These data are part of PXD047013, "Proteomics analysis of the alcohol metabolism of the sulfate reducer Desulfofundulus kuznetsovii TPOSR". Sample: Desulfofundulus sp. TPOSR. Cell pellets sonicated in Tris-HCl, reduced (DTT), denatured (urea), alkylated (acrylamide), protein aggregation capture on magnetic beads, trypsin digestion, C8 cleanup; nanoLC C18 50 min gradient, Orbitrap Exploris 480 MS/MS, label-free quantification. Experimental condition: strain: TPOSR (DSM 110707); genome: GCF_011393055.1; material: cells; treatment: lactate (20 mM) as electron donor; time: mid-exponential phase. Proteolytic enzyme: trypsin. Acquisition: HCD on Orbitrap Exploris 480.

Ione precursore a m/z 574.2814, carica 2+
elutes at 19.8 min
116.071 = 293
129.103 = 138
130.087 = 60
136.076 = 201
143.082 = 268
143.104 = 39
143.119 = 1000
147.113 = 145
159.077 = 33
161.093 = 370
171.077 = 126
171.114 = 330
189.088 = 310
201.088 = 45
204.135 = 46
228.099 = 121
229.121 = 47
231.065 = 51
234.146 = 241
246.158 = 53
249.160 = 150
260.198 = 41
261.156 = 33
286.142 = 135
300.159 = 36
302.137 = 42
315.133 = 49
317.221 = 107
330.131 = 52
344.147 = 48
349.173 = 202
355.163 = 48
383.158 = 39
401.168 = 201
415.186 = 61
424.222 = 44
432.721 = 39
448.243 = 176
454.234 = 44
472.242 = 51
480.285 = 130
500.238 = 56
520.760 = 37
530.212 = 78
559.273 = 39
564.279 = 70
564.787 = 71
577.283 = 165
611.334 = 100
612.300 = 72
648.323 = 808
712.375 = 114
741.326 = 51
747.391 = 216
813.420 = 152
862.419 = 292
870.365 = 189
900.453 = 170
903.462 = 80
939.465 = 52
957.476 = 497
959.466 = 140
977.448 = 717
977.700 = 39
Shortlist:
1. GLDDVAEVDSK (99%)
PTMs: none; Theoretical neutral mass: 1146.5404 Da; Error: +6.8 ppm; Intensity explained: 54%; Backbone bonds with an ion: 9 of 10; Observed mass: 1146.548 Da; Order not fixed by the main ion series: G1-L2
Peaks accounted for: {"y1-H2O": 129.103, "y1-NH3": 130.087, "a2": 143.119, "y1": 147.113, "b2": 171.114, "int AE": 201.088, "int LD": 229.121, "y2": 234.146, "b3": 286.142, "int VAE": 300.159, "int VDS": 302.137, "int DDV": 330.131, "int LDD": 344.147, "y3": 349.173, "b4-H2O": 383.158, "b4": 401.168, "int DVAE": 415.186, "y4": 448.243, "a5": 472.242, "b5": 500.238, "y5-H2O": 559.273, "y5": 577.283, "y6": 648.323, "y7": 747.391, "y8": 862.419, "y9": 977.448}
Probably mixed in: YIEEGMYGGK (2+, m/z 573.76): y2 204.135, y3 261.156, y4 424.222, y7 741.326, y8 870.365